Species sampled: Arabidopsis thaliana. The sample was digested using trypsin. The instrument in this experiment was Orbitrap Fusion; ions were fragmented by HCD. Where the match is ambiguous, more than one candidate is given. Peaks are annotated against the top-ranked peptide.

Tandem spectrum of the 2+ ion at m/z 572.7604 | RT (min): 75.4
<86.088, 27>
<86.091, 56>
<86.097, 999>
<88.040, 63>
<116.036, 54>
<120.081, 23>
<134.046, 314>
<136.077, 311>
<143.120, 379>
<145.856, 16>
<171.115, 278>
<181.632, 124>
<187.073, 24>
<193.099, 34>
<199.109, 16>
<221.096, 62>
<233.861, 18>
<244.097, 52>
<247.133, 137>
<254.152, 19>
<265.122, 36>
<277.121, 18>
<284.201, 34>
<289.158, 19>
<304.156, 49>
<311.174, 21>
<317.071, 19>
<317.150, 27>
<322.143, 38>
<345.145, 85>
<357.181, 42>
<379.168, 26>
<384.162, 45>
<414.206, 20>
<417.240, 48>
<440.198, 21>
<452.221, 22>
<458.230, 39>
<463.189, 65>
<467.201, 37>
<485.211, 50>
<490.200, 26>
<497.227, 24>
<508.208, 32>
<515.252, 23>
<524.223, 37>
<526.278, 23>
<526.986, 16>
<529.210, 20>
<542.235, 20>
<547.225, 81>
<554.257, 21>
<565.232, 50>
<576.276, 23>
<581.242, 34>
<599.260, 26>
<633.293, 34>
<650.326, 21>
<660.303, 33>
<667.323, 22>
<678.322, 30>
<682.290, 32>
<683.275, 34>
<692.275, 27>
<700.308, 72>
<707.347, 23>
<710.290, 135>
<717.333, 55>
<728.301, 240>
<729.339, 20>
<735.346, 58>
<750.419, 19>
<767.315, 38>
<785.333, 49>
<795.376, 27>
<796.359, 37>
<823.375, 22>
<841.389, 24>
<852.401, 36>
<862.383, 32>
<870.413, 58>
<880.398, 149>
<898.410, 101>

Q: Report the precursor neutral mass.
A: 1143.506 Da, calculated as (m/z − 1.00728) × 2.

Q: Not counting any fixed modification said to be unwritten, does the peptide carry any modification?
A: The answer is no.

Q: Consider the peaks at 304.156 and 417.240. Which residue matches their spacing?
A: The gap comes to 113.084. The residue that fits is leucine or isoleucine (L/I), residue mass 113.084.

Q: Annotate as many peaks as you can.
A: [(86.097, "imm L/I"), (143.120, "int(IG-CO)"), (134.046, "y1"), (136.077, "imm Y"), (171.115, "int(IG)"), (728.301, "b7"), (880.398, "b9-H2O"), (247.133, "y2"), (710.290, "b7-H2O"), (898.410, "b9"), (345.145, "int(TGGE)"), (700.308, "a7"), (88.040, "imm D"), (221.096, "b2"), (870.413, "a9"), (116.036, "y1-H2O"), (244.097, "int(GGE)"), (485.211, "b4"), (304.156, "y3"), (417.240, "y4"), (384.162, "b3"), (357.181, "int(GGEI)"), (322.143, "int(GYT)"), (467.201, "b4-H2O"), (524.223, "b5-H2O"), (265.122, "int(YT)"), (193.099, "a2"), (284.201, "int(IGL)"), (581.242, "b6-H2O"), (379.168, "int(GYTG)"), (599.260, "b6"), (841.389, "b8"), (187.073, "int(GE)"), (823.375, "b8-H2O"), (542.235, "b5")]

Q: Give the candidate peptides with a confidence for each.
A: {"YGYTGGEIGLD": "99%"}

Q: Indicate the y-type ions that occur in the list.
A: y1, y2, y3 and y4.

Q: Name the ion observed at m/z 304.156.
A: m/z: 304.156 | Ion: y3 | Description: the last 3 residues (GLD), charge 1+

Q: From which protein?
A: 5-methyltetrahydropteroyltriglutamate--homocysteine methyltransferase 1 (MS1, O50008), residues 82 to 92; number of other genes with the same peptide: 1.